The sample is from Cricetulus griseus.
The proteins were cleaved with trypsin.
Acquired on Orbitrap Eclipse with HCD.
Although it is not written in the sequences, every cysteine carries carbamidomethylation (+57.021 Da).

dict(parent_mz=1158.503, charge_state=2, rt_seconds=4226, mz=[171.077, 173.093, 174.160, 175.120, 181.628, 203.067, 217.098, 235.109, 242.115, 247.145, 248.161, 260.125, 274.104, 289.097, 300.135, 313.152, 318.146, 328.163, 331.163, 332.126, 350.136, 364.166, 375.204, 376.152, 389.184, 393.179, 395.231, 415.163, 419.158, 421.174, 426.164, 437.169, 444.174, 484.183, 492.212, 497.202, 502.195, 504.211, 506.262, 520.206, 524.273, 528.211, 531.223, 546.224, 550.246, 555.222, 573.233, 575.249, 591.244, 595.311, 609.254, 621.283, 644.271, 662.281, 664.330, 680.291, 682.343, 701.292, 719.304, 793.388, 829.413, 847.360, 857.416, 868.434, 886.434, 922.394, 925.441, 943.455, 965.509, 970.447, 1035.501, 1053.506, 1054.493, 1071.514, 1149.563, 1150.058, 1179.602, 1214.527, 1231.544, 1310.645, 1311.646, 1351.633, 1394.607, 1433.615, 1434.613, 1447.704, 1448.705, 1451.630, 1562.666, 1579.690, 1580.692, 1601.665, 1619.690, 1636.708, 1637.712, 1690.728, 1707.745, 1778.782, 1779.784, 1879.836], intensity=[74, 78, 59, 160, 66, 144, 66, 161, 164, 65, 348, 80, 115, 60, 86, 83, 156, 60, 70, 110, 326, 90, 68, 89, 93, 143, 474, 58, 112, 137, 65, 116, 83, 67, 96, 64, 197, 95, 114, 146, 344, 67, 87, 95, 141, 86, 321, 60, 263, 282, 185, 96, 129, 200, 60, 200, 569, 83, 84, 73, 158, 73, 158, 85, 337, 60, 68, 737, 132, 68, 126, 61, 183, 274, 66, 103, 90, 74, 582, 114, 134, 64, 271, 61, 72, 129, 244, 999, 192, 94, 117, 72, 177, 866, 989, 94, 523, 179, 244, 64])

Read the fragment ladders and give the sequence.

The precursor, m/z 1158.503 with charge state 2+, has neutral mass 2314.991 Da.

y series, read from the C-terminus, beginning at water plus a proton (19.018):
y2 248.161: +229.143 = a gap consistent with K + T
y3 395.231: +147.070 = F
y4 524.273: +129.042 = E
y5 595.311: +71.038 = A
y6 682.343: +87.032 = S
y7 829.413: +147.070 = F
y8 886.434: +57.021 = G
y9 943.455: +57.021 = G
y10 1071.514: +128.059 = Q
y11 1231.544: +160.030 = C(+57.02)
y12 1394.607: +163.063 = Y
y13 1451.630: +57.023 = G
y14 1579.690: +128.060 = Q
y15 1636.708: +57.018 = G
y16 1707.745: +71.037 = A
y17 1778.782: +71.037 = A
y18 1879.836: +101.054 = T
The whole peptide (MH+) lies 436.16 above the last y ion, matching a gap, not read here

The b series is read from the N-terminus and starts from a proton (1.007):
b2 203.067: +202.060 = a gap consistent with A + M, or D + S
b3 350.136: +147.069 = F
b4 437.169: +87.033 = S
b6 609.254: +172.085 = a gap consistent with A + T
b7 680.291: +71.037 = A
b(n) 922.394: +242.103 = a gap consistent with N + Q

Sequence with mass gaps: <202.060>FSTAAGQGYCQGGFSAEF<229.143>.

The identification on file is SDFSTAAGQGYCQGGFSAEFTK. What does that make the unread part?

202.060: SD, 202.059 by calculation
229.143: TK, 229.143 by calculation
Whole peptide: calculated 2314.980 Da, measured 2314.991.

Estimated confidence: confident, 99%
Matched peaks:
internal TA: 173.093
b2+: 203.067
internal FS-H2O: 217.098
internal FS: 235.109
internal STA-H2O: 242.115
y2+: 248.161
internal STA: 260.125
internal CQ: 289.097
internal AAGQ: 328.163
internal STAA: 331.163
b3-H2O+: 332.126
b3+: 350.136
y3+: 395.231
b4-H2O+: 419.158
b4+: 437.169
y4-H2O+: 506.262
b5-H2O+: 520.206
y4+: 524.273
b6-H2O+: 591.244
y5+: 595.311
b6+: 609.254
b7-H2O+: 662.281
y6-H2O+: 664.330
b7+: 680.291
y6+: 682.343
b8-H2O+: 719.304
y7+: 829.413
b9-H2O+: 847.360
y8+: 886.434
b10+: 922.394
y9-H2O+: 925.441
y9+: 943.455
y10-H2O+: 1053.506
y10-NH3+: 1054.493
y10+: 1071.514
y11-NH3+: 1214.527
y11+: 1231.544
y12+: 1394.607
y13-H2O+: 1433.615
y13-NH3+: 1434.613
y13+: 1451.630
y14-NH3+: 1562.666
y14+: 1579.690
y14+ M+1: 1580.692
y15-NH3+: 1619.690
y15+: 1636.708
y15+ M+1: 1637.712
y16-NH3+: 1690.728
y16+: 1707.745
y17+: 1778.782
y17+ M+1: 1779.784
y18+: 1879.836